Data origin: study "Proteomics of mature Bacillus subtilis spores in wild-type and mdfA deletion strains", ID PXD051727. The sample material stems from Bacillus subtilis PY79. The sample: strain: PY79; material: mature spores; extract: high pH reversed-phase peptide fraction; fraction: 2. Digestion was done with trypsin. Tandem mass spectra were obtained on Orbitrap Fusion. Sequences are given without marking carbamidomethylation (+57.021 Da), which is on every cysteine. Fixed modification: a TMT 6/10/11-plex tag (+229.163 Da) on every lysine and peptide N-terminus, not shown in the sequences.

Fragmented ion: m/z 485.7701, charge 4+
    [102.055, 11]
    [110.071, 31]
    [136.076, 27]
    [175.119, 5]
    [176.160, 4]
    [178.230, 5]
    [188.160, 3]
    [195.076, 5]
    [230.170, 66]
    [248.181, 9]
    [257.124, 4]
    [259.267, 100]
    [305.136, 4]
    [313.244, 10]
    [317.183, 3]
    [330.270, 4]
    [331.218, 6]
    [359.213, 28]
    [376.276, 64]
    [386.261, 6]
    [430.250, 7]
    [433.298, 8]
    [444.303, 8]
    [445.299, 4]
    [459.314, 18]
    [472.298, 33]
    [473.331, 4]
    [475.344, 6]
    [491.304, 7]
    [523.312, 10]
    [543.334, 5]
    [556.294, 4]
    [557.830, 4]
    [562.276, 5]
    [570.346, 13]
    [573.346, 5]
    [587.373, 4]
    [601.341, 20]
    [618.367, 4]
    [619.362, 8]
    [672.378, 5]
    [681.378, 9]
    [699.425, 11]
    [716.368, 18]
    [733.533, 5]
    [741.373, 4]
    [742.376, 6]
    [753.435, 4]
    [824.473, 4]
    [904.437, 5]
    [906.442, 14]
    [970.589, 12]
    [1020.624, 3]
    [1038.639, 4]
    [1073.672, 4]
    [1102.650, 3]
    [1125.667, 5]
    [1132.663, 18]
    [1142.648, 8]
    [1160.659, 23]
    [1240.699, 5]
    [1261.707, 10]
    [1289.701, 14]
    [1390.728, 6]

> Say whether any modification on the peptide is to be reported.
Yes, the peptide has deamidation on N4 and oxidation on M9.

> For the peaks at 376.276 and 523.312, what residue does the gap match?
The match is methionine (M) with oxidation: gap 147.036, residue mass 147.035.

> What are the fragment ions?
imm. E (102.055); cleaved tag (230.170); a1+ (331.218); b1+ (359.213); y1+ (376.276); a2+ (444.303); y2-CH4SO+ (459.314); b2+ (472.298); y2+ (523.312); a3+ (573.346); y3-CH4SO+ (587.373); b3+ (601.341); b4+ (716.368); y5-CH4SO+ (1073.672); a6+ (1132.663); b6-H2O+ (1142.648); b6+ (1160.659); a7+ (1261.707); b7+ (1289.701)

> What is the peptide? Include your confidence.
ELEN[Deamidated]SKEQM[Oxidation]K - very strong, 99%

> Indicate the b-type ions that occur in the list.
b1, b2, b3, b4, b6 and b7.

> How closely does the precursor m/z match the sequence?
Using the theoretical m/z of 485.7708, one obtains an error of -1.4 ppm.

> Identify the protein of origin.
Uncharacterized zinc protease YmxG (ymxG, Q04805), residues 330 to 339.

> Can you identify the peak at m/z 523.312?
Ion y2+ is the peak at m/z 523.312: the last 2 residues (MK), charge 1+.